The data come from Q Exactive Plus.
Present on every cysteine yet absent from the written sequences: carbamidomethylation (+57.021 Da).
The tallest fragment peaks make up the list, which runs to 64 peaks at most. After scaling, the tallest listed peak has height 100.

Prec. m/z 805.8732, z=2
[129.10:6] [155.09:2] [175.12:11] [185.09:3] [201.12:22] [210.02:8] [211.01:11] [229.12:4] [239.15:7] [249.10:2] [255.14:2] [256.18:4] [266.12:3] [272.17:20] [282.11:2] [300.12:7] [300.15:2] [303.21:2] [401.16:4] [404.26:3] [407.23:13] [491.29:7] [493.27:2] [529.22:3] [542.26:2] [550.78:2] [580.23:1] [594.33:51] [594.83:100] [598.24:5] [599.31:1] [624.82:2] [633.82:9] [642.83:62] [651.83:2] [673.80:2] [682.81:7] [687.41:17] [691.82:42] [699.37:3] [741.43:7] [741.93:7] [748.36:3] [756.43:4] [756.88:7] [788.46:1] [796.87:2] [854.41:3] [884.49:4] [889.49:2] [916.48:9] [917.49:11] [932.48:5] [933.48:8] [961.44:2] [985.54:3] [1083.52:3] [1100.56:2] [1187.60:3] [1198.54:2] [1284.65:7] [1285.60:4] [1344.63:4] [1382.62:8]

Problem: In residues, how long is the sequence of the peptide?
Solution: It contains 14 residues.

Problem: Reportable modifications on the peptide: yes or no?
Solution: Yes, the peptide carries phosphorylation on S8.

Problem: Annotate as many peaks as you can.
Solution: 175.12 is y1 | 185.09 is int(PS) | 201.12 is a2 | 229.12 is b2 | 282.11 is int(PSD-H2O) | 300.12 is int(PSD) | 303.21 is y2 | 401.16 is int(PSDT) | 404.26 is y3 | 491.29 is y4 | 493.27 is y9-H3PO4 2+ | 529.22 is int(PSDTQ) | 542.26 is y9 2+ | 550.78 is y10-H3PO4 2+ | 642.83 is y12-H3PO4 2+ | 682.81 is y12-H2O 2+ | 687.41 is y6 | 691.82 is y12 2+ | 699.37 is y13-H3PO4 2+ | 748.36 is y13 2+ | 756.43 is y7-H3PO4 | 756.88 is parent-H3PO4 2+ | 796.87 is parent-H2O 2+ | 854.41 is y7 | 884.49 is y8-H3PO4 | 985.54 is y9-H3PO4 | 1083.52 is y9 | 1100.56 is y10-H3PO4 | 1187.60 is y11-H3PO4 | 1198.54 is y10 | 1284.65 is y12-H3PO4 | 1382.62 is y12

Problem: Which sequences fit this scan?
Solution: DIPSDTQS[Phospho]PVSTKR
Match probability: 99%

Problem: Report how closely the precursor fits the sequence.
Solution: m/z (calc) = 805.8747; error = -1.9 ppm.

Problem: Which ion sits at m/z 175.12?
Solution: m/z 175.12 is identified as y1, representing the last residue (R), charge 1+.